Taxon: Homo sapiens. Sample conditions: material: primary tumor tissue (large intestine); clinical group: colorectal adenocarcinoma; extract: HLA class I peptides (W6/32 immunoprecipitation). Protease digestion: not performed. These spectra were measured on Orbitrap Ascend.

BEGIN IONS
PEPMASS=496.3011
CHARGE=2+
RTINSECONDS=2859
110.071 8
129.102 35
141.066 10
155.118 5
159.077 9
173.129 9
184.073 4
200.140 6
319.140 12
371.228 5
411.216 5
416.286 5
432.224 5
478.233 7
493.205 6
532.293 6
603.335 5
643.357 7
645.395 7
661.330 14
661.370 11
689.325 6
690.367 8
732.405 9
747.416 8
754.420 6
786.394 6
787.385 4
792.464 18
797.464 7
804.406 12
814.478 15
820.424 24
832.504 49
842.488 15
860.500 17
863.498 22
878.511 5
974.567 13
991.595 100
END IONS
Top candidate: KAFKQGSLL
Posterior probability: 40%
Close rivals: KAFSINAKL (confidence 35%); KAFGKQSIL (confidence 15%)
The fragments do not clearly separate these candidates.
Annotated peaks, taking the likeliest candidate: [(200.140, "b2"), (371.228, "y4-H2O"), (643.357, "b6-NH3"), (645.395, "y6"), (747.416, "b7"), (792.464, "y7"), (832.504, "a8"), (842.488, "b8-H2O"), (860.500, "b8"), (863.498, "y8"), (991.595, "prec")]